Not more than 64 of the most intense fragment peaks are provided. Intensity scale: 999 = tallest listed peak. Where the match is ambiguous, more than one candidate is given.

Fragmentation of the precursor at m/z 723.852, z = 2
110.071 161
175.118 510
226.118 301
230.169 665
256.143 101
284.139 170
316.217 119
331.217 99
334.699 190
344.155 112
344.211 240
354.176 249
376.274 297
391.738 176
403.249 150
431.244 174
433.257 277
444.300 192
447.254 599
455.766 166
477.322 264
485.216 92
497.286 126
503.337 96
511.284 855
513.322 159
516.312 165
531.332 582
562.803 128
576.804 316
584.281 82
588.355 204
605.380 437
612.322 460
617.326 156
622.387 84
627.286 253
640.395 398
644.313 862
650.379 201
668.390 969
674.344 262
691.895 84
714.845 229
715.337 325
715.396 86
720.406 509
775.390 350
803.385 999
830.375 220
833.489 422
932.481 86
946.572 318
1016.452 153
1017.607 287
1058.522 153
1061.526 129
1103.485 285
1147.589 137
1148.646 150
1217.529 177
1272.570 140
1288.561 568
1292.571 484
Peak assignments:
y1+ +R 175.118
y5+ 644.313
y7+ +GE 830.375
y8+ +W 1016.452
y9+ +S 1103.485
b1+ +[TMT6plex]-N 344.211
b2+ +S 431.244
b3+ +W 617.326
b4+ +G 674.344
b5+ +E 803.385
b9+ 1272.570
y3-NH3+ 344.155
y5-NH3+ 627.286
a1+ 316.217
a2+ 403.249
a5+ 775.390
p-H2O++ 714.845
p-NH3++ 715.337
cleaved tag 230.169
Potential peptides:
1) [TMT6plex]-NSWGEPWGER 99%
Species: Felis catus
Stretches of unproven order: P6-E9
Looks chimeric with: [TMT6plex]-ASTQSLDEVLR, 2+, precursor 724.40. Ions: y4+ 516.312, b7+ 932.481, b8+ 1061.526, y10+ 1147.589

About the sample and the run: organism=Felis catus. Digest: trypsin. For these measurements the instrument was Orbitrap Fusion Lumos.